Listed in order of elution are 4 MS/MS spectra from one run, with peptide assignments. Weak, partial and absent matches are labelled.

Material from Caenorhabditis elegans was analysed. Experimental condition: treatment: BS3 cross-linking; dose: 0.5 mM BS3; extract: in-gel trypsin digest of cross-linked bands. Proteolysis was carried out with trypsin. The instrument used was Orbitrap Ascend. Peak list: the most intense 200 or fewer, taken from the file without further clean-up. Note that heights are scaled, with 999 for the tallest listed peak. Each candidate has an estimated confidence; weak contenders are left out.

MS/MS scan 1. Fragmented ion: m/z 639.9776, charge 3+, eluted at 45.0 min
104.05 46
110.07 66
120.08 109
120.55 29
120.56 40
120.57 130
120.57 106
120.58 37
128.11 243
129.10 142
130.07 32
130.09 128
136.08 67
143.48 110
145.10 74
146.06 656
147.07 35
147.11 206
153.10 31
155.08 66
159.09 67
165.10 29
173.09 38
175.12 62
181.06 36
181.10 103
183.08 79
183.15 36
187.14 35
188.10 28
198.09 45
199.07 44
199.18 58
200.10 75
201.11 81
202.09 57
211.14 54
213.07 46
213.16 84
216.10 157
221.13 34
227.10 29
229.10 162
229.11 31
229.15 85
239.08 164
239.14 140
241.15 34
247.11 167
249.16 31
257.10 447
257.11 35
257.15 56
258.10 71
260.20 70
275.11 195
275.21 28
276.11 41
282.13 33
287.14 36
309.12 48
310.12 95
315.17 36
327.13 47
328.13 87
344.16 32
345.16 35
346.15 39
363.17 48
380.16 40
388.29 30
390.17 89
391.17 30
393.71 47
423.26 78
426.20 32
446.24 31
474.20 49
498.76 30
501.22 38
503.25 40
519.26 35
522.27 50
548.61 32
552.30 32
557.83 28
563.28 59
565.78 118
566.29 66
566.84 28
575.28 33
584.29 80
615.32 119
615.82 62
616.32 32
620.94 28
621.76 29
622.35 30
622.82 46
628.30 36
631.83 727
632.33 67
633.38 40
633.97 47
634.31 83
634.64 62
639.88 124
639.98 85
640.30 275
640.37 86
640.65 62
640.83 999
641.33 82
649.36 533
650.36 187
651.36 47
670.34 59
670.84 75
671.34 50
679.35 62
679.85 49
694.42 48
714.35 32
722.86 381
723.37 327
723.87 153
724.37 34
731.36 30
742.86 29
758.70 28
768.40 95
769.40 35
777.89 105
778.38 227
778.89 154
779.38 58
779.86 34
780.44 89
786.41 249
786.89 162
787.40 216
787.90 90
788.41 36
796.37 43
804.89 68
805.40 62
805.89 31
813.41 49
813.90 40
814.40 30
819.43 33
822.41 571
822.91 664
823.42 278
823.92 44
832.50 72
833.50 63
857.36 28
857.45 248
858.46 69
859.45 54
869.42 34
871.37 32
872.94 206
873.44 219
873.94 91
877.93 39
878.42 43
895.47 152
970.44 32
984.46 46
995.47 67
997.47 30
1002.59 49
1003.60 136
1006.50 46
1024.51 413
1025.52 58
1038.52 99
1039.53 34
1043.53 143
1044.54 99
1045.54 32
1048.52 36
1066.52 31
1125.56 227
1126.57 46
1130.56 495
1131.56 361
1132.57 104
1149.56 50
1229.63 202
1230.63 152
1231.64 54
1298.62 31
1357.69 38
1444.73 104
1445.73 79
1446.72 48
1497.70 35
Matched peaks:
147.11  y1 +K
260.20  y2 +I
423.26  y3 +Y
552.30  y4 +E
649.36  y5 +P
786.41  y6 +H
393.71  y6++
857.45  y7 +A
1043.53  y8 +W
522.27  y8++
1130.56  y9 +S
565.78  y9++
1229.63  y10 +V
615.32  y10++
1357.69  y11 +Q
679.35  y11++
1444.73  y12 +S
722.86  y12++
786.89  y13++ +Q
822.41  y14++ +A
548.61  y14+++
872.94  y15++ +T
275.11  b2 +(+26)-M(ox)T
346.15  b3 +A
474.20  b4 +Q
129.10  y1-H2O
130.09  y1-NH3
768.40  y6-H2O
670.34  y11-H2O++
670.84  y11-NH3++
714.35  y12-NH3++
777.89  y13-H2O++
778.38  y13-NH3++
813.41  y14-H2O++
257.10  b2-H2O
328.13  b3-H2O
997.47  b9-CH4SO
146.06  a1
247.11  a2
633.97  prec-H2O+++
639.98  prec+++
145.10  int. TA-CO
155.08  int. TA-H2O
173.09  int. TA
188.10  int. QS-CO
198.09  int. QS-H2O
200.10  int. AQ
216.10  int. QS
227.10  int. PE
287.14  int. AQS
315.17  int. SQV
344.16  int. QSQ
345.16  int. SWA
390.17  int. PEY
503.25  int. PEYI
104.05  imm M
110.07  imm H
136.08  imm Y
159.09  imm W
147.07  a1 isotope
258.10  b2-H2O isotope
276.11  b2 isotope
391.17  int. PEY isotope
566.29  y9++ isotope
615.82  y10++ isotope
616.32  y10++ 2nd isotope
634.31  prec-H2O+++ isotope
650.36  y5 isotope
651.36  y5 2nd isotope
671.34  y11-NH3++ isotope
679.85  y11++ isotope
723.37  y12++ isotope
723.87  y12++ 2nd isotope
724.37  y12++ 3rd isotope
769.40  y6-H2O isotope
778.89  y13-NH3++ isotope
779.38  y13-NH3++ 2nd isotope
822.91  y14++ isotope
823.42  y14++ 2nd isotope
823.92  y14++ 3rd isotope
858.46  y7 isotope
859.45  y7 2nd isotope
873.44  y15++ isotope
873.94  y15++ 2nd isotope
1044.54  y8 isotope
1045.54  y8 2nd isotope
1131.56  y9 isotope
1132.57  y9 2nd isotope
1230.63  y10 isotope
1231.64  y10 2nd isotope
1445.73  y12 isotope
1446.72  y12 2nd isotope
Candidates, best first: {"(+26)-M(ox)TAQSQVSWAHPEYIK": 0.90}
Modified residues: an acetaldehyde adduct on the N-terminus and oxidation on M1; Matched intensity: 57%; Protein: Zinc finger protein sdc-3 (sdc-3, P34706)

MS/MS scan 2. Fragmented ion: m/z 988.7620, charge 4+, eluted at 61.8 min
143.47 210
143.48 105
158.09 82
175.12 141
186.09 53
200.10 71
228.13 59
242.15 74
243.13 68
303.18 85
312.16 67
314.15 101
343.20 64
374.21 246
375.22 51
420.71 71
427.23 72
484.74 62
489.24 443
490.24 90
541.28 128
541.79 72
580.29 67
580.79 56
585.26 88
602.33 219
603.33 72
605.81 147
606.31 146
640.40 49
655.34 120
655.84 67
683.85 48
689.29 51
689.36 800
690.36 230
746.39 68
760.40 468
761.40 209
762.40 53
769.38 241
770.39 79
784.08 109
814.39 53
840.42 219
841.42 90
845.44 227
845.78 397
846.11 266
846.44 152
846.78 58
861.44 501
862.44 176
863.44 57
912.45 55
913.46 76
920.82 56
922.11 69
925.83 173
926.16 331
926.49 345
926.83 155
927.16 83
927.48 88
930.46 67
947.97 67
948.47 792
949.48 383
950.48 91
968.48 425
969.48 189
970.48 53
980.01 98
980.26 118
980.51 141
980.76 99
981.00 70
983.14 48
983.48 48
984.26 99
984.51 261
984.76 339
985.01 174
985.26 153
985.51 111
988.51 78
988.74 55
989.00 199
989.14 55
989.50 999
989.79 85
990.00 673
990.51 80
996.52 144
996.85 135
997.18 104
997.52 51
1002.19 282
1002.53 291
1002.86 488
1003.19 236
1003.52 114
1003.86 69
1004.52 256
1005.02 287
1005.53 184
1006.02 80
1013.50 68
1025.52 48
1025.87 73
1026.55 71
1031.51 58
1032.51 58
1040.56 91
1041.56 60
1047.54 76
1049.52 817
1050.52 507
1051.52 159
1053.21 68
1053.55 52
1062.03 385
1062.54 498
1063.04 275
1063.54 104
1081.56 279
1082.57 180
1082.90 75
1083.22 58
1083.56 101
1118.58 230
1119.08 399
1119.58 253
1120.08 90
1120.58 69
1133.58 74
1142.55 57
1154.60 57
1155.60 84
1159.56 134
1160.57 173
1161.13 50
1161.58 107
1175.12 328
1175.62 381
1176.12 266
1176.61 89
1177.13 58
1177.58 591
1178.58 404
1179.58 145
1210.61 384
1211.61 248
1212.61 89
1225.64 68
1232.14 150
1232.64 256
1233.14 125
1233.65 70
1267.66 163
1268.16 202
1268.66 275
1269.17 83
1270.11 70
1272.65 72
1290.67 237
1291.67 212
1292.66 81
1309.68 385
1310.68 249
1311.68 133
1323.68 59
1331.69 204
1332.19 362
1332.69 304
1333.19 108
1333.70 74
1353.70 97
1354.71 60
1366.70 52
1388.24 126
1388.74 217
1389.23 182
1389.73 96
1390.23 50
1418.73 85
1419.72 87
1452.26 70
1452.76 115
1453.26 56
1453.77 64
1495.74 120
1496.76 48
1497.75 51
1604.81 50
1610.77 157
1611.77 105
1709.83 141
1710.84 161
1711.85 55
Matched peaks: none
Candidates, best first: none found

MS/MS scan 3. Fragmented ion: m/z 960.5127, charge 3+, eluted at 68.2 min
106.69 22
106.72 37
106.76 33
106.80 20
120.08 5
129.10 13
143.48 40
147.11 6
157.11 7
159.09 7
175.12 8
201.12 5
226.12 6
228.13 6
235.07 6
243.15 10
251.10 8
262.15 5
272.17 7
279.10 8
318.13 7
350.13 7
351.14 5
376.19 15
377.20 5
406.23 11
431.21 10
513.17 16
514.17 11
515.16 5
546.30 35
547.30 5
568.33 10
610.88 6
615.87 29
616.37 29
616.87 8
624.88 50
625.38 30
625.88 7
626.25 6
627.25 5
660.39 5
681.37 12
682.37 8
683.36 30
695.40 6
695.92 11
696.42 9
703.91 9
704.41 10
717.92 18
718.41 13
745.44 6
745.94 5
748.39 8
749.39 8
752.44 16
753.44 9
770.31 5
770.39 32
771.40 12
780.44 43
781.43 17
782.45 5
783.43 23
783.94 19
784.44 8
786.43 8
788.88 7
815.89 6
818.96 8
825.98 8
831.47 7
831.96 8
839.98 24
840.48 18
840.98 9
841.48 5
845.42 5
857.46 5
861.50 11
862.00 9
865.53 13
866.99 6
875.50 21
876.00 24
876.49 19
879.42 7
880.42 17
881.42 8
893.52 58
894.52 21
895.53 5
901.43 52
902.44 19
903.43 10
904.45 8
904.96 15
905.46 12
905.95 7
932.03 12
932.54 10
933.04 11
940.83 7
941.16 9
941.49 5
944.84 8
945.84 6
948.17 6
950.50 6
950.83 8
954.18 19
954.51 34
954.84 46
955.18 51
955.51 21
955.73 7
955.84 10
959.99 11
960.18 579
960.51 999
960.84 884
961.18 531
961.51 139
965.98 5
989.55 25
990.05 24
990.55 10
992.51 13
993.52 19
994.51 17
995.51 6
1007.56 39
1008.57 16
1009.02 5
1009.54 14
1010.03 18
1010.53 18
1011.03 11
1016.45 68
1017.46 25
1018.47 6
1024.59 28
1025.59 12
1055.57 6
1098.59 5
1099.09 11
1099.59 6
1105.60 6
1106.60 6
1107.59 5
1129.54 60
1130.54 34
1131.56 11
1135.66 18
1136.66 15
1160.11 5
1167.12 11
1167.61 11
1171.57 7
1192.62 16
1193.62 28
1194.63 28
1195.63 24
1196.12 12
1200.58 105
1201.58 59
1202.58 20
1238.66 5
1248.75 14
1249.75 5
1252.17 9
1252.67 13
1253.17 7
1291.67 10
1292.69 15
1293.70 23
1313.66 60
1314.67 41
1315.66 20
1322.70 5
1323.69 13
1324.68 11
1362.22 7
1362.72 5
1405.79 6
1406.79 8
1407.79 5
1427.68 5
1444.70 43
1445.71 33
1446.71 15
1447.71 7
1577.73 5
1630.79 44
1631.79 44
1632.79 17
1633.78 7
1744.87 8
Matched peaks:
175.12  y1 +R
262.15  y2 +S
376.19  y3 +N
546.30  y5 +GI
683.36  y6 +H
770.39  y7 +S
901.43  y8 +M
1016.45  y9 +D
1129.54  y10 +L
1200.58  y11 +A
1313.66  y12 +I
1444.70  y13 +M
1630.79  y14 +W
815.89  y14++
993.52  y17++ +NKL
681.37  b6
780.44  b7 +V
893.52  b8 +I
1007.56  b9 +N
1135.66  b10 +K
568.33  b10++
1248.75  b11 +L
624.88  b11++
717.92  b12++ +W
783.43  b13++ +M
839.98  b14++ +I
875.50  b15++ +A
932.03  b16++ +L
989.55  b17++ +D
1098.59  b19++ +MS
1167.12  b20++ +H
1252.17  b22++ +GI
157.11  y1-H2O
1427.68  y13-NH3
615.87  b11-H2O++
831.47  b14-NH3++
752.44  a7
865.53  a8
954.18  prec-H2O+++
960.18  prec+++
228.13  int. IN
243.15  int. NK
318.13  int. WM
431.21  int. LWM
159.09  imm W
377.20  y3 isotope
547.30  y5 isotope
616.37  b11-H2O++ isotope
616.87  b11-H2O++ 2nd isotope
625.38  b11++ isotope
625.88  b11++ 2nd isotope
682.37  b6 isotope
718.41  b12++ isotope
771.40  y7 isotope
781.43  b7 isotope
783.94  b13++ isotope
784.44  b13++ 2nd isotope
840.48  b14++ isotope
840.98  b14++ 2nd isotope
841.48  b14++ 3rd isotope
876.00  b15++ isotope
876.49  b15++ 2nd isotope
894.52  b8 isotope
895.53  b8 2nd isotope
902.44  y8 isotope
903.43  y8 2nd isotope
932.54  b16++ isotope
933.04  b16++ 2nd isotope
954.51  prec-H2O+++ isotope
954.84  prec-H2O+++ 2nd isotope
955.18  prec-H2O+++ 3rd isotope
960.51  prec+++ isotope
960.84  prec+++ 2nd isotope
961.18  prec+++ 3rd isotope
990.05  b17++ isotope
990.55  b17++ 2nd isotope
1008.57  b9 isotope
1017.46  y9 isotope
1018.47  y9 2nd isotope
1099.09  b19++ isotope
1099.59  b19++ 2nd isotope
1130.54  y10 isotope
1136.66  b10 isotope
1167.61  b20++ isotope
1201.58  y11 isotope
1202.58  y11 2nd isotope
1249.75  b11 isotope
1252.67  b22++ isotope
1253.17  b22++ 2nd isotope
1314.67  y12 isotope
1315.66  y12 2nd isotope
1445.71  y13 isotope
1446.71  y13 2nd isotope
1447.71  y13 3rd isotope
1631.79  y14 isotope
1632.79  y14 2nd isotope
1633.78  y14 3rd isotope
Candidates, best first: {"RPIEANVINKLWMIALDMSHGINSR as its M+1 isotope": 0.99}
Modified residues: none; Matched intensity: 81%; Protein: Condensin complex subunit 1 (dpy-28, Q9U2M1)

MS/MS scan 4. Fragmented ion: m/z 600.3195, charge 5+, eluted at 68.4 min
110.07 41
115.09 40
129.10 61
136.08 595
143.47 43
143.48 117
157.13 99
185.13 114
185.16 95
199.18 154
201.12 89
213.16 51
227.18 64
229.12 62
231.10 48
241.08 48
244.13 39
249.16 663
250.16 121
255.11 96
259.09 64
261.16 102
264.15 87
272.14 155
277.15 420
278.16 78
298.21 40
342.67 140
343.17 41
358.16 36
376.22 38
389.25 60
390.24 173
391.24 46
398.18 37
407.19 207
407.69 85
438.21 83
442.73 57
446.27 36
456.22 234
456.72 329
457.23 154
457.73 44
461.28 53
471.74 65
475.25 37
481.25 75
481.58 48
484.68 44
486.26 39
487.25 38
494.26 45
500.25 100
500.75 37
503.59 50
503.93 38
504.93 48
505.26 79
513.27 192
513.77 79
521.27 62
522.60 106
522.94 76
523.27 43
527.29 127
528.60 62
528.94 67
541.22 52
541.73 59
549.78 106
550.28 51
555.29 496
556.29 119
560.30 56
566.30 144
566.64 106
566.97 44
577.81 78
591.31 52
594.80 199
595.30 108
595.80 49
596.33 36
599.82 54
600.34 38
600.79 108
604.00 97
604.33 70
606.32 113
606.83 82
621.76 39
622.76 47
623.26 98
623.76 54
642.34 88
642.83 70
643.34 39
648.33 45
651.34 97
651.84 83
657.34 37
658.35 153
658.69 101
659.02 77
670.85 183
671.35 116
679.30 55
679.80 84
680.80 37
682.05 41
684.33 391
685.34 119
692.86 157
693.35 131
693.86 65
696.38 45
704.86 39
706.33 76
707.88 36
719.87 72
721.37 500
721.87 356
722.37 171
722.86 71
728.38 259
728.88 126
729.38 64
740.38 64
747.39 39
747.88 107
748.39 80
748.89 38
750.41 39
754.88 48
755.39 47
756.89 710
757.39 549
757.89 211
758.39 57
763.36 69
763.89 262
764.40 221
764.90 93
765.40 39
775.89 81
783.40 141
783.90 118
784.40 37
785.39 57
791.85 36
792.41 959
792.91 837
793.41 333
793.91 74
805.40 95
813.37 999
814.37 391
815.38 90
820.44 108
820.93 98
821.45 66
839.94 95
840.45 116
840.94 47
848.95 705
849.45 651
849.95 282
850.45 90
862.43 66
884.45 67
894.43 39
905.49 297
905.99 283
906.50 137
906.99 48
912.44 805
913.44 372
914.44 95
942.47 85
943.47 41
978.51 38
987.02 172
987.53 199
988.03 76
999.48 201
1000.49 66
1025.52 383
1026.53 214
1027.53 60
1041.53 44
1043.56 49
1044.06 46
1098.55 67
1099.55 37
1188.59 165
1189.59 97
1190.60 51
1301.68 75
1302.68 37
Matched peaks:
261.16  y2 +NK
389.25  y3 +K
591.31  y5 +SD
763.36  y6 +D(cam)
862.43  y7 +V
999.48  y8 +H
500.25  y8++
1098.55  y9 +V
549.78  y9++
606.32  y10++ +L
670.85  y11++ +E
721.37  y12++ +T
481.25  y12+++
756.89  y13++ +A
504.93  y13+++
792.41  y14++ +A
528.60  y14+++
848.95  y15++ +L
566.30  y15+++
905.49  y16++ +L
604.00  y16+++
987.02  y17++ +Y
658.35  y17+++
1043.56  y18++ +I
272.14  b2 +DR
456.22  b4 +PS
555.29  b5 +V
684.33  b6 +E
342.67  b6++
813.37  b7 +E
407.19  b7++
912.44  b8 +V
456.72  b8++
1025.52  b9 +I
513.27  b9++
1188.59  b10 +Y
594.80  b10++
1301.68  b11 +L
651.34  b11++
707.88  b12++ +L
129.10  y1-H2O
244.13  y2-NH3
747.88  y13-H2O++
783.40  y14-H2O++
839.94  y15-H2O++
978.51  y17-NH3++
255.11  b2-NH3
438.21  b4-H2O
398.18  b7-H2O++
894.43  b8-H2O
642.34  b11-H2O++
820.44  b15-H2O++
527.29  a5
884.45  a8
157.13  int. LA-CO
185.13  int. LA
185.16  int. VI-CO
199.18  int. LL-CO
201.12  int. VE-CO
213.16  int. VI
227.18  int. LL
229.12  int. VE
231.10  int. TE
241.08  int. EE-H2O
249.16  int. IY-CO
259.09  int. EE
277.15  int. IY
298.21  int. LLA
358.16  int. VEE
376.22  int. VIY
390.24  int. IYL
457.23  int. VEEV
461.28  int. YLLA
110.07  imm H
136.08  imm Y
250.16  int. IY-CO isotope
278.16  int. IY isotope
343.17  b6++ isotope
391.24  int. IYL isotope
407.69  b7++ isotope
481.58  y12+++ isotope
500.75  y8++ isotope
505.26  y13+++ isotope
513.77  b9++ isotope
528.94  y14+++ isotope
550.28  y9++ isotope
556.29  b5 isotope
566.64  y15+++ isotope
566.97  y15+++ 2nd isotope
595.30  b10++ isotope
595.80  b10++ 2nd isotope
604.33  y16+++ isotope
606.83  y10++ isotope
642.83  b11-H2O++ isotope
643.34  b11-H2O++ 2nd isotope
651.84  b11++ isotope
658.69  y17+++ isotope
659.02  y17+++ 2nd isotope
671.35  y11++ isotope
685.34  b6 isotope
721.87  y12++ isotope
722.37  y12++ 2nd isotope
748.39  y13-H2O++ isotope
748.89  y13-H2O++ 2nd isotope
757.39  y13++ isotope
757.89  y13++ 2nd isotope
758.39  y13++ 3rd isotope
783.90  y14-H2O++ isotope
784.40  y14-H2O++ 2nd isotope
792.91  y14++ isotope
793.41  y14++ 2nd isotope
793.91  y14++ 3rd isotope
814.37  b7 isotope
815.38  b7 2nd isotope
820.93  b15-H2O++ isotope
840.45  y15-H2O++ isotope
849.45  y15++ isotope
849.95  y15++ 2nd isotope
850.45  y15++ 3rd isotope
905.99  y16++ isotope
906.50  y16++ 2nd isotope
913.44  b8 isotope
914.44  b8 2nd isotope
987.53  y17++ isotope
988.03  y17++ 2nd isotope
1000.49  y8 isotope
1026.53  b9 isotope
1027.53  b9 2nd isotope
1044.06  y18++ isotope
1099.55  y9 isotope
1189.59  b10 isotope
1190.60  b10 2nd isotope
1302.68  b11 isotope
Candidates, best first: {"DRPSVEEVIYLLAATELVHVD(cam)SDKNK": 0.15, "DRPSVEEVIYLLAATELVHVDSD(cam)KNK": 0.10, "DRPSVEEVIYLLAATELVH(cam)VDSDKNK": 0.10, "something unlisted": 0.65}
Same sequence; the site is what is uncertain.